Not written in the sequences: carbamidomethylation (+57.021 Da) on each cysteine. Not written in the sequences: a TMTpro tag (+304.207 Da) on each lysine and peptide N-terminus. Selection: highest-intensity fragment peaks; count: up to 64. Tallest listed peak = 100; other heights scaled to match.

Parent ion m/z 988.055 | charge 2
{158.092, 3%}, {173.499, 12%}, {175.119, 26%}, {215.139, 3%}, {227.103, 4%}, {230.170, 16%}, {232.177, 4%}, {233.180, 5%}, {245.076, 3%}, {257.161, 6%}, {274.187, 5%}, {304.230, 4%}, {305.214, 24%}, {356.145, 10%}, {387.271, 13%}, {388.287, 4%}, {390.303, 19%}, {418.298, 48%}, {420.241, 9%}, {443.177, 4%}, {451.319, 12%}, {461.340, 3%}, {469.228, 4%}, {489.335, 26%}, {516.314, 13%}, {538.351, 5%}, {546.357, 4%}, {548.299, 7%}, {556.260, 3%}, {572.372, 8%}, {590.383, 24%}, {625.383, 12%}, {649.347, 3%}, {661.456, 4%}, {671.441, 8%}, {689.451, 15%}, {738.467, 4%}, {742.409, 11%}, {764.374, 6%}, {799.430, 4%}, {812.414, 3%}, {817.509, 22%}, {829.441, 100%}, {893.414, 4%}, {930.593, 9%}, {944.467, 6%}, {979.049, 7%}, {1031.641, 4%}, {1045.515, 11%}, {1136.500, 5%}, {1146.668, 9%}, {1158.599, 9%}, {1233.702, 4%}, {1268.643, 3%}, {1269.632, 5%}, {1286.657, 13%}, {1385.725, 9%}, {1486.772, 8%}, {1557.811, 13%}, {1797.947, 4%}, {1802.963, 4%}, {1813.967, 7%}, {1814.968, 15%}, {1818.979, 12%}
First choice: LATVQITDSPEEIVR
Estimated confidence: confident
Formula: C80[13C]7H148N20[15N]2O29; Calculated monoisotopic mass: 1974.0958 Da; Bonds covered: 13 of 14; Taxon: Rattus norvegicus; Precursor neutral mass: 1974.095 Da; Residues the ladder does not order: P10-E11
Fragment matches: y1 +R 175.119 | y2 +V 274.187 | y3 +I 387.271 | y4 +E 516.314 | y6 +PE 742.409 | y7 +S 829.441 | y8 +D 944.467 | y9 +T 1045.515 | y10 +I 1158.599 | y11 +Q 1286.657 | y12 +V 1385.725 | y13 +T 1486.772 | y14 +A 1557.811 | b1 +L 418.298 | b2 +A 489.335 | b3 +T 590.383 | b4 +V 689.451 | b5 +Q 817.509 | b6 +I 930.593 | b7 +T 1031.641 | b8 +D 1146.668 | b9 +S 1233.702 | y1-NH3 158.092 | y2-NH3 257.161 | y7-NH3 812.414 | y11-H2O 1268.643 | y11-NH3 1269.632 | b3-H2O 572.372 | b4-H2O 671.441 | a1 390.303 | a2 461.340 | a4 661.456 | precursor-H2O++ 979.049 | int. IT 215.139 | int. PE 227.103 | int. PEE 356.145 | int. SPEE 443.177 | int. PEEI 469.228 | cleaved tag 305.214

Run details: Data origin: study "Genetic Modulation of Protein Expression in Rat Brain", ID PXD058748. Taxonomy: Rattus norvegicus. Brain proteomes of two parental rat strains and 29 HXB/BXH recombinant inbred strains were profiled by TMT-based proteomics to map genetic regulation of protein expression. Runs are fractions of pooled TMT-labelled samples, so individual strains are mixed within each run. Digestion protease: trypsin. MS instrument: Orbitrap Fusion | fragmentation: HCD.